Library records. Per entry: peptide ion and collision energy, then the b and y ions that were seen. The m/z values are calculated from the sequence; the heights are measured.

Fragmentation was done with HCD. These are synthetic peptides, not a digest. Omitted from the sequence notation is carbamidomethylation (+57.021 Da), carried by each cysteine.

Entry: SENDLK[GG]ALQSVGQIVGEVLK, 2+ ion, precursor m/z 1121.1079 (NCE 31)
mz: 147.113; y: 80; id: y1
mz: 217.082; y: 100; id: b2
mz: 260.197; y: 180; id: y2
mz: 331.125; y: 60; id: b3
mz: 359.265; y: 210; id: y3
mz: 446.152; y: 529; id: b4
mz: 488.308; y: 90; id: y4
mz: 545.329; y: 769; id: y5
mz: 559.236; y: 340; id: b5
mz: 644.398; y: 450; id: y6
mz: 757.482; y: 220; id: y7
mz: 799.413; y: 40; id: b14++
mz: 801.374; y: 649; id: b6
mz: 841.994; y: 270; id: y15++
mz: 872.411; y: 400; id: b7
mz: 885.540; y: 100; id: y8
mz: 898.536; y: 180; id: y16++
mz: 941.979; y: 40; id: b17++
mz: 942.562; y: 999; id: y9
mz: 956.049; y: 70; id: y17++
mz: 985.495; y: 440; id: b8
mz: 1013.071; y: 90; id: y18++
mz: 1041.630; y: 360; id: y10
mz: 1113.553; y: 270; id: b9
mz: 1128.662; y: 849; id: y11
mz: 1200.585; y: 90; id: b10
mz: 1256.721; y: 629; id: y12
mz: 1299.654; y: 140; id: b11
mz: 1356.675; y: 30; id: b12
mz: 1369.805; y: 589; id: y13
mz: 1440.842; y: 929; id: y14
mz: 1484.734; y: 60; id: b13
mz: 1597.818; y: 40; id: b14
mz: 1682.980; y: 170; id: y15
mz: 1696.886; y: 40; id: b15

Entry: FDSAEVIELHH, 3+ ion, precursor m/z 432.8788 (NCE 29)
mz: 156.077; y: 789; id: y1
mz: 203.614; y: 40; id: y3++
mz: 263.103; y: 400; id: b2
mz: 268.135; y: 30; id: y4++
mz: 293.136; y: 480; id: y2
mz: 324.677; y: 220; id: y5++
mz: 350.135; y: 190; id: b3
mz: 374.211; y: 50; id: y6++
mz: 406.220; y: 490; id: y3
mz: 421.172; y: 120; id: b4
mz: 438.732; y: 40; id: y7++
mz: 474.251; y: 60; id: y8++
mz: 517.767; y: 60; id: y9++
mz: 535.262; y: 999; id: y4
mz: 550.214; y: 330; id: b5
mz: 575.280; y: 40; id: y10++
mz: 648.346; y: 789; id: y5
mz: 747.415; y: 300; id: y6
mz: 876.457; y: 130; id: y7
mz: 947.495; y: 30; id: y8

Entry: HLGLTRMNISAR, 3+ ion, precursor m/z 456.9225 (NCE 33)
mz: 175.119; y: 170; id: y1
mz: 246.156; y: 10; id: y2
mz: 251.150; y: 220; id: b2
mz: 333.188; y: 40; id: y3
mz: 421.256; y: 10; id: b4
mz: 424.232; y: 20; id: y7++
mz: 446.272; y: 20; id: y4
mz: 462.248; y: 20; id: b8++
mz: 474.756; y: 20; id: y8++
mz: 531.298; y: 40; id: y9++
mz: 559.809; y: 999; id: y10++
mz: 560.315; y: 549; id: y5
mz: 616.351; y: 739; id: y11++
mz: 691.356; y: 50; id: y6

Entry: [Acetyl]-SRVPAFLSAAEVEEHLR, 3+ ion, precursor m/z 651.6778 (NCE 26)
mz: 175.119; y: 170; id: y1
mz: 288.203; y: 150; id: y2
mz: 350.692; y: 100; id: b6++
mz: 385.219; y: 110; id: b3
mz: 391.711; y: 230; id: y6++
mz: 407.235; y: 360; id: b7++
mz: 425.262; y: 190; id: y3
mz: 450.751; y: 440; id: b8++
mz: 456.233; y: 150; id: y7++
mz: 486.269; y: 260; id: b9++
mz: 491.751; y: 350; id: y8++
mz: 521.788; y: 450; id: b10++
mz: 527.270; y: 240; id: y9++
mz: 553.309; y: 280; id: b5
mz: 554.305; y: 340; id: y4
mz: 570.786; y: 340; id: y10++
mz: 586.309; y: 210; id: b11++
mz: 627.328; y: 120; id: y11++
mz: 635.843; y: 110; id: b12++
mz: 683.347; y: 779; id: y5
mz: 700.378; y: 999; id: b6
mz: 700.862; y: 50; id: y12++
mz: 782.416; y: 679; id: y6
mz: 813.462; y: 529; id: b7
mz: 833.415; y: 110; id: b15++
mz: 889.957; y: 110; id: b16++
mz: 900.494; y: 190; id: b8
mz: 911.458; y: 739; id: y7
mz: 971.531; y: 290; id: b9
mz: 982.495; y: 649; id: y8
mz: 1042.568; y: 160; id: b10
mz: 1053.532; y: 230; id: y9
mz: 1140.564; y: 380; id: y10
mz: 1171.611; y: 240; id: b11

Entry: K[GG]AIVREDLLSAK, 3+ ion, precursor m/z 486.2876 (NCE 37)
mz: 147.113; y: 639; id: y1
mz: 218.150; y: 360; id: y2
mz: 305.182; y: 420; id: y3
mz: 314.182; y: 30; id: b2
mz: 418.266; y: 100; id: y4
mz: 427.266; y: 40; id: b3
mz: 463.756; y: 90; id: b7++
mz: 466.264; y: 80; id: y8++
mz: 515.798; y: 220; id: y9++
mz: 520.298; y: 50; id: b8++
mz: 531.350; y: 140; id: y5
mz: 572.340; y: 729; id: y10++
mz: 607.859; y: 999; id: y11++
mz: 646.377; y: 40; id: y6
mz: 775.420; y: 40; id: y7
mz: 926.505; y: 180; id: b7
mz: 931.521; y: 20; id: y8
mz: 1030.589; y: 40; id: y9
mz: 1039.589; y: 60; id: b8
mz: 1143.673; y: 20; id: y10
mz: 1152.674; y: 20; id: b9
mz: 1214.710; y: 40; id: y11

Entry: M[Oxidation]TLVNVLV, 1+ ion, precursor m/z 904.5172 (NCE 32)
mz: 231.170; y: 60; id: y2
mz: 249.090; y: 999; id: b2
mz: 362.174; y: 839; id: b3
mz: 461.243; y: 410; id: b4
mz: 575.286; y: 350; id: b5
mz: 674.354; y: 619; id: b6
mz: 787.438; y: 70; id: b7

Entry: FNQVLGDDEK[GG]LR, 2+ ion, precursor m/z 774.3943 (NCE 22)
mz: 175.119; y: 60; id: y1
mz: 262.119; y: 100; id: b2
mz: 288.203; y: 40; id: y2
mz: 390.177; y: 430; id: b3
mz: 489.246; y: 370; id: b4
mz: 530.341; y: 40; id: y3
mz: 602.330; y: 230; id: b5
mz: 643.839; y: 170; id: y10++
mz: 659.383; y: 70; id: y4
mz: 700.860; y: 90; id: y11++
mz: 889.437; y: 150; id: y6
mz: 946.459; y: 999; id: y7
mz: 1018.448; y: 20; id: b9
mz: 1059.543; y: 949; id: y8
mz: 1158.611; y: 320; id: y9
mz: 1286.670; y: 70; id: y10
mz: 1373.670; y: 40; id: b11

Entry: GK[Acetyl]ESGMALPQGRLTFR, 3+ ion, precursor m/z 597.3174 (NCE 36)
mz: 175.119; y: 120; id: y1
mz: 228.134; y: 300; id: b2
mz: 357.177; y: 60; id: b3
mz: 423.235; y: 10; id: y3
mz: 487.780; y: 180; id: y8++
mz: 536.319; y: 30; id: y4
mz: 544.322; y: 70; id: y9++
mz: 579.841; y: 180; id: y10++
mz: 645.361; y: 110; id: y11++
mz: 673.872; y: 310; id: y12++
mz: 717.388; y: 829; id: y13++
mz: 781.909; y: 999; id: y14++
mz: 974.553; y: 70; id: y8

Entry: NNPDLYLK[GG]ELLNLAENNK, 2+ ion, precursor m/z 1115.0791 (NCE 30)
mz: 147.113; y: 40; id: y1
mz: 229.093; y: 529; id: b2
mz: 261.156; y: 200; id: y2
mz: 375.199; y: 450; id: y3
mz: 441.173; y: 460; id: b4
mz: 504.241; y: 480; id: y4
mz: 554.257; y: 410; id: b5
mz: 575.278; y: 739; id: y5
mz: 688.362; y: 380; id: y6
mz: 717.320; y: 430; id: b6
mz: 802.405; y: 879; id: y7
mz: 830.404; y: 200; id: b7
mz: 838.454; y: 90; id: y13++
mz: 894.996; y: 60; id: y14++
mz: 915.489; y: 549; id: y8
mz: 1001.036; y: 999; id: y16++
mz: 1028.573; y: 470; id: y9
mz: 1058.058; y: 190; id: y17++
mz: 1072.542; y: 150; id: b8
mz: 1157.616; y: 679; id: y10
mz: 1201.585; y: 100; id: b9
mz: 1314.669; y: 120; id: b10
mz: 1399.754; y: 599; id: y11
mz: 1427.753; y: 90; id: b11
mz: 1512.838; y: 410; id: y12
mz: 1675.901; y: 300; id: y13
mz: 1788.985; y: 70; id: y14

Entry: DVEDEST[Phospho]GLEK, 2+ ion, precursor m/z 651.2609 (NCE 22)
mz: 147.113; y: 120; id: y1
mz: 215.103; y: 769; id: b2
mz: 276.155; y: 100; id: y2
mz: 344.145; y: 260; id: b3
mz: 446.261; y: 90; id: y4
mz: 459.172; y: 100; id: b4
mz: 544.213; y: 480; id: y9++
mz: 588.215; y: 80; id: b5
mz: 627.275; y: 120; id: y5
mz: 714.307; y: 320; id: y6
mz: 843.350; y: 140; id: y7
mz: 958.377; y: 739; id: y8
mz: 1087.419; y: 999; id: y9
mz: 1155.409; y: 50; id: b10

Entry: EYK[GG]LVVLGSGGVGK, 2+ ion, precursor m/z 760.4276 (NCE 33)
mz: 147.113; y: 60; id: y1
mz: 204.134; y: 260; id: y2
mz: 303.203; y: 100; id: y3
mz: 360.224; y: 130; id: y4
mz: 417.246; y: 170; id: y5
mz: 504.278; y: 170; id: y6
mz: 535.251; y: 529; id: b3
mz: 552.308; y: 30; id: b9++
mz: 561.299; y: 839; id: y7
mz: 614.375; y: 70; id: y12++
mz: 648.335; y: 110; id: b4
mz: 674.383; y: 869; id: y8
mz: 747.404; y: 80; id: b5
mz: 773.452; y: 999; id: y9
mz: 846.472; y: 50; id: b6
mz: 872.520; y: 899; id: y10
mz: 985.604; y: 779; id: y11
mz: 1227.742; y: 100; id: y12

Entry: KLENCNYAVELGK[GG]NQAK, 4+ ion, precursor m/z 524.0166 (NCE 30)
mz: 147.113; y: 330; id: y1
mz: 218.150; y: 170; id: y2
mz: 242.186; y: 130; id: b2
mz: 243.140; y: 110; id: b4++
mz: 323.155; y: 40; id: b5++
mz: 346.208; y: 80; id: y3
mz: 351.698; y: 120; id: y5++
mz: 371.229; y: 290; id: b3
mz: 380.209; y: 130; id: y6++
mz: 436.751; y: 480; id: y7++
mz: 460.251; y: 410; id: y4
mz: 461.708; y: 140; id: b7++
mz: 485.272; y: 240; id: b4
mz: 501.272; y: 300; id: y8++
mz: 550.807; y: 639; id: y9++
mz: 586.325; y: 360; id: y10++
mz: 645.302; y: 210; id: b5
mz: 667.857; y: 140; id: y11++
mz: 702.389; y: 220; id: y5
mz: 724.878; y: 50; id: y12++
mz: 759.411; y: 999; id: y6
mz: 872.495; y: 689; id: y7
mz: 922.409; y: 120; id: b7
mz: 993.446; y: 80; id: b8
mz: 1001.537; y: 420; id: y8
mz: 1100.606; y: 80; id: y9